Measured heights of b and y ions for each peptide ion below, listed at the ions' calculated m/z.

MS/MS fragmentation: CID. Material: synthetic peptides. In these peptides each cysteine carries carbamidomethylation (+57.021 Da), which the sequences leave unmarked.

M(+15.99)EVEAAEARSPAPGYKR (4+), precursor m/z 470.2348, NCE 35
    368.21: 999 [y10^3]
    502.23: 939 [b9^2]
    434.90: 602 [y12^3]
    458.58: 535 [y13^3]
    687.37: 445 [y13^2]
    310.68: 392 [y5^2]
    620.35: 255 [y5]
    376.15: 203 [b3]
    616.33: 171 [y11^2]
    438.24: 153 [y8^2]
    277.09: 148 [b2]
    411.22: 147 [y11^3]
    551.81: 137 [y10^2]
    523.30: 132 [y4]
    651.85: 114 [y12^2]
    751.89: 99 [y14^2]
    577.63: 75 [y16^3]
    629.79: 62 [b12^2]
    505.20: 54 [b4]
    576.23: 54 [b5]
    776.31: 50 [b7]
    545.75: 43 [b10^2]
    647.27: 41 [b6]
    394.72: 40 [y7^2]
    175.10: 35 [y4^3]
    175.12: 35 [y1]
    516.29: 28 [y9^2]
    568.61: 22 [b16^3]
    594.27: 22 [b11^2]
    303.21: 22 [y2]
    262.15: 20 [y4^2]
    292.50: 18 [y8^3]
    346.20: 13 [y6^2]
    231.13: 12 [y6^3]
    678.32: 12 [b13^2]
    233.64: 10 [y3^2]
    344.53: 9 [y9^3]
    788.36: 7 [b15^2]
    788.44: 7 [y7]
    691.39: 7 [y6]
    156.10: 5 [y3^3]
    263.49: 5 [y7^3]
    875.47: 4 [y8]
    207.46: 4 [y5^3]
    852.41: 3 [b16^2]
    466.28: 3 [y3]
    847.35: 2 [b8]
    1003.45: 2 [b9]
    1031.57: 1 [y9]
    1090.48: 1 [b10]
    152.11: 1 [y2^2]
    1102.61: 1 [y10]

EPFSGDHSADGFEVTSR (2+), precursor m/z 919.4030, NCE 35
    910.43: 999 [y8]
    795.40: 117 [y7]
    854.88: 97 [y16^2]
    806.36: 64 [y15^2]
    1068.50: 47 [y10]
    1205.55: 35 [y11]
    732.82: 28 [y14^2]
    1043.41: 23 [b10]
    981.46: 20 [y9]
    770.31: 19 [b7]
    591.31: 17 [y5]
    462.27: 16 [y4]
    857.34: 15 [b8]
    363.20: 14 [y3]
    603.28: 13 [y11^2]
    689.31: 12 [y13^2]
    1377.60: 10 [y13]
    1464.64: 10 [y14]
    522.21: 8 [b10^2]
    1320.58: 7 [y12]
    738.31: 6 [b14^2]
    738.38: 6 [y6]
    1663.69: 6 [b16]
    624.25: 5 [b12^2]
    1376.54: 4 [b13]
    1475.61: 4 [b14]
    633.25: 4 [b6]
    832.35: 4 [b16^2]
    429.17: 3 [b8^2]
    1247.50: 3 [b12]
    660.79: 3 [y12^2]
    1100.43: 3 [b11]
    491.24: 3 [y9^2]
    688.77: 2 [b13^2]
    928.38: 2 [b9]
    374.17: 1 [b3]
    518.22: 1 [b5]
    1576.66: 1 [b15]
    1611.70: 1 [y15]
    1708.76: 1 [y16]
    461.20: 1 [b4]
    262.15: 1 [y2]

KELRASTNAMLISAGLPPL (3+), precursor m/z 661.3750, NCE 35
    828.96: 999 [b16^2]
    326.21: 240 [y3]
    877.49: 72 [b17^2]
    229.15: 39 [y2]
    772.42: 29 [b15^2]
    927.51: 14 [y18^2]
    743.91: 13 [b14^2]
    608.33: 13 [b11^2]
    551.79: 9 [b10^2]
    926.01: 8 [b18^2]
    708.39: 6 [b13^2]
    567.35: 4 [y6]
    767.47: 3 [y8]
    880.55: 2 [y9]
    496.31: 2 [y5]
    486.27: 2 [b9^2]
    439.29: 2 [y4]
    598.37: 2 [b5]
    654.38: 2 [y7]
    685.40: 2 [b6]
    806.45: 2 [y16^2]
    664.87: 1 [b12^2]
    450.75: 1 [b8^2]
    343.20: 1 [b6^2]
    371.23: 1 [b3]
    900.49: 1 [b8]
    971.53: 1 [b9]
    1215.65: 1 [b11]
    1011.59: 1 [y10]
    1102.57: 1 [b10]
    527.33: 1 [b4]
    258.14: 1 [b2]
    264.17: 1 [b4^2]
    1082.63: 1 [y11]
    1196.67: 1 [y12]
    1328.74: 1 [b12]
    1543.83: 1 [b15]

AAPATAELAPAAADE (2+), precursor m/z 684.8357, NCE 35
    796.42: 999 [b9]
    573.25: 980 [y6]
    644.29: 401 [y7]
    725.38: 391 [b8]
    1035.55: 97 [b12]
    1106.58: 93 [b13]
    886.42: 68 [y9]
    757.37: 59 [y8]
    612.30: 57 [b7]
    263.09: 39 [y2]
    483.26: 35 [b6]
    334.12: 32 [y3]
    964.51: 31 [b11]
    1221.61: 28 [b14]
    1058.50: 28 [y11]
    957.45: 25 [y10]
    405.16: 18 [y4]
    311.17: 14 [b4]
    412.22: 12 [b5]
    893.47: 11 [b10]
    476.20: 7 [y5]
    240.13: 4 [b3]
    1226.59: 1 [y13]
    1129.54: 1 [y12]

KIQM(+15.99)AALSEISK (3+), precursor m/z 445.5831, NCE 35
    330.18: 999 [b6^2]
    676.39: 896 [y6]
    563.30: 695 [y5]
    659.35: 457 [b6]
    294.66: 427 [b5^2]
    588.32: 360 [b5]
    386.72: 291 [b7^2]
    430.24: 262 [b8^2]
    338.70: 238 [y6^2]
    517.28: 151 [b4]
    259.14: 139 [b4^2]
    594.82: 138 [b11^2]
    476.27: 133 [y4]
    282.16: 94 [y5^2]
    603.82: 91 [y11^2]
    551.30: 90 [b10^2]
    347.23: 83 [y3]
    494.76: 74 [b9^2]
    747.42: 66 [y7]
    374.22: 65 [y7^2]
    547.28: 60 [y10^2]
    370.24: 46 [b3]
    483.25: 44 [y9^2]
    234.14: 44 [y2]
    772.44: 44 [b7]
    147.11: 37 [y1]
    242.19: 15 [b2]
    818.46: 8 [y8]
    988.51: 8 [b9]
    238.64: 6 [y4^2]
    859.47: 3 [b8]
    174.12: 3 [y3^2]
    1093.56: 1 [y10]
    965.50: 1 [y9]
    1101.60: 1 [b10]

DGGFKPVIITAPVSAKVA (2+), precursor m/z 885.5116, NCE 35
    840.99: 999 [b17^2]
    1265.78: 512 [y13]
    1099.61: 353 [b11]
    828.00: 243 [y17^2]
    671.41: 155 [y7]
    1453.80: 138 [b15]
    814.45: 132 [b8]
    927.53: 122 [b9]
    1295.74: 105 [b13]
    956.58: 103 [y10]
    843.49: 89 [y9]
    1028.58: 65 [b10]
    1069.66: 57 [y11]
    701.36: 56 [b7]
    742.45: 55 [y8]
    791.45: 54 [b16^2]
    377.15: 52 [b4]
    697.44: 47 [y14^2]
    1382.77: 43 [b14]
    475.29: 30 [y5]
    505.24: 28 [b5]
    799.49: 23 [y16^2]
    1168.73: 20 [y12]
    317.22: 20 [y3]
    770.98: 19 [y15^2]
    727.41: 19 [b15^2]
    1393.88: 17 [y14]
    598.84: 16 [b12^2]
    464.27: 14 [b9^2]
    388.26: 13 [y4]
    514.79: 12 [b10^2]
    648.37: 10 [b13^2]
    691.89: 10 [b14^2]
    1581.90: 9 [b16]
    602.29: 9 [b6]
    550.31: 7 [b11^2]
    1196.67: 7 [b12]
    633.40: 5 [y13^2]
    574.36: 5 [y6]
    422.25: 2 [y9^2]
    535.33: 1 [y11^2]
    1540.95: 1 [y15]

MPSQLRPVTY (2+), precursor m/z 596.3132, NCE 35
    530.79: 999 [y9^2]
    505.78: 520 [b9^2]
    713.38: 430 [b6]
    748.44: 328 [y6]
    635.35: 327 [y5]
    479.25: 321 [y4]
    963.53: 315 [y8]
    909.50: 248 [b8]
    283.13: 233 [y2]
    1060.58: 204 [y9]
    876.49: 131 [y7]
    455.25: 97 [b8^2]
    557.28: 88 [b5]
    1010.55: 83 [b9]
    444.19: 73 [b4]
    482.27: 67 [y8^2]
    182.08: 61 [y1]
    229.10: 54 [b2]
    316.13: 46 [b3]
    438.75: 9 [y7^2]
    357.19: 9 [b6^2]
    374.72: 6 [y6^2]
    405.72: 6 [b7^2]
    810.43: 5 [b7]
    318.18: 2 [y5^2]